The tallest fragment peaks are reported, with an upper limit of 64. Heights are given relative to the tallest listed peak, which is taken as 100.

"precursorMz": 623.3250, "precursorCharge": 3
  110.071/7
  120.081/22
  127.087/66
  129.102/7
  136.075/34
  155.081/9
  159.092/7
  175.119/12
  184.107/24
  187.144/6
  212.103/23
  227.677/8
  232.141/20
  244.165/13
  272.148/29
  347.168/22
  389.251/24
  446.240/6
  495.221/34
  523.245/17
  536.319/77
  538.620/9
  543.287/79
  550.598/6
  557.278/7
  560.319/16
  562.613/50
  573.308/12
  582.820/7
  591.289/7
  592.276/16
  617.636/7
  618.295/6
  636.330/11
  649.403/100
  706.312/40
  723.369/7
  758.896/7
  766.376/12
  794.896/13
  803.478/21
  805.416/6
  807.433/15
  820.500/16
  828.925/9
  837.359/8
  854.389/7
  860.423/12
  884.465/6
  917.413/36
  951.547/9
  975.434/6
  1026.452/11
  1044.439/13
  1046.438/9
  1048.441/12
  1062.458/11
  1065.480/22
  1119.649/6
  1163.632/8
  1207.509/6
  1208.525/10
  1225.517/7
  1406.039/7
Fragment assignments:
* 120.081 = Imm-F
* 175.119 = y1
* 184.107 = a2
* 212.103 = b2
* 389.251 = y3
* 495.221 = internal-PPNAD
* 536.319 = y4
* 573.308 = y9-17(2+)
* 591.289 = b6
* 592.276 = internal-PPPNAD
* 617.636 = precursor-17(3+)
* 649.403 = y5
* 706.312 = b7
* 723.369 = y12-17(2+)
* 803.478 = y6-17
* 820.500 = y6
* 828.925 = y14(2+)
* 917.413 = b9
* 951.547 = y7
* 1048.441 = b10
Candidate: NPPPNADPNMK(carb)LFTIR [probable, 90%]
Modifications: carbamylation on K11 | Chemical formula: C82H130N24O24S | Monoisotopic mass: 1866.9411 Da | Mass error: +6.5 ppm | Explained intensity: 44% | Cleavages seen: 9 of 15 | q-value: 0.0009 | Protein match: Far upstream element-binding protein 1 (FUBP1, Q96AE4) | Organism: Homo sapiens | Observed mass: 1866.953 Da

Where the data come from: Taxonomy: Homo sapiens. Conditions of this sample: material: colon biopsy tissue; clinical group: severe ulcerative colitis; treatment: none (no infliximab history). Digestion: trypsin. Spectra were recorded on Orbitrap Exploris 480 using HCD fragmentation.